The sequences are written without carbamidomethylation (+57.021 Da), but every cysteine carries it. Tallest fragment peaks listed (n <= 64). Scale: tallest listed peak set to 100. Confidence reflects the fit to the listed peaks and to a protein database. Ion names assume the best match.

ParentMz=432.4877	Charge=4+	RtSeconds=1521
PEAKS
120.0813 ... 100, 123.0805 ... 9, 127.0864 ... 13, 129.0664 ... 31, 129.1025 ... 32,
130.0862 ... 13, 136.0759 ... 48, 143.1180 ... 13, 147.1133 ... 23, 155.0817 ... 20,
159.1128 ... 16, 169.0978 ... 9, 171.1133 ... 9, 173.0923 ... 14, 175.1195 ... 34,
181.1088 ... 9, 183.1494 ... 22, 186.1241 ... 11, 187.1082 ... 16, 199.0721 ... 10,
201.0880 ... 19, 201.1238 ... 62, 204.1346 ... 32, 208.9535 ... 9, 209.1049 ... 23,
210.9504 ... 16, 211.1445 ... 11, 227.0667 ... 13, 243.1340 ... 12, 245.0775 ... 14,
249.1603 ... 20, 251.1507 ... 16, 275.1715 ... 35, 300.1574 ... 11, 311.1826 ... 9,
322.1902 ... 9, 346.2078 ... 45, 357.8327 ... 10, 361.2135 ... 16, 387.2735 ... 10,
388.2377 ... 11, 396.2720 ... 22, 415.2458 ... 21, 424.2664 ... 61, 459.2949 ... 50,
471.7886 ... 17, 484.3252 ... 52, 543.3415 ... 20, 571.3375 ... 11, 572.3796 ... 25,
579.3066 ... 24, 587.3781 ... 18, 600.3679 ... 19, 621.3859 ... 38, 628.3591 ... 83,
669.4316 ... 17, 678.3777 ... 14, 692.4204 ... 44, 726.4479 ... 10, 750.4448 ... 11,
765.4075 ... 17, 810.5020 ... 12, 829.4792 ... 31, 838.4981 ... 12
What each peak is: {"b2+": 129.0664, "y1+": 175.1195, "y3+": 387.2735, "y7++": 415.2458, "y8++": 471.7886, "y4+": 484.3252, "y5+": 621.3859, "y6+": 692.4204, "y7+": 829.4792}
Assignment: GAEDIEAVIHAHPLVR
Probability: 0.99
PTMs: none
Formula: C76H123N23O23
Mass error: +3.2 ppm
Share of listed intensity explained: 19%
Cleavages seen: 8 of 15
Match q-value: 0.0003
Precursor neutral mass: 1725.922 Da
Likely interfering peptide: RPGLFGPLLAAGK [z=3] - y1+ 147.1133, y2+ 204.1346, y3+ 275.1715, b3+ 311.1826, y4+ 346.2078, b4+ 424.2664, y5+ 459.2949, b5+ 571.3375, y6+ 572.3796, b6+ 628.3591, y7+ 669.4316, b8+ 838.4981

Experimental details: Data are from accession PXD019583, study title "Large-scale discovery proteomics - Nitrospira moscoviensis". The sample derives from Nitrospira moscoviensis. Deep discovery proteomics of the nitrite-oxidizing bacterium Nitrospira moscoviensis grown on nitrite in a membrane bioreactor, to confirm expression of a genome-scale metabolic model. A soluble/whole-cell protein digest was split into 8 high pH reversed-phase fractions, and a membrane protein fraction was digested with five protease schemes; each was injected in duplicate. Sample details: strain: M-1; genome: NZ_CP011801.1; material: cells; medium: NOB mineral salts medium with nitrite; setting: membrane bioreactor, steady state; extract: membrane protein fraction (DDM solubilised). Proteolytic enzyme: trypsin. The experiment used Q Exactive as its mass spectrometer.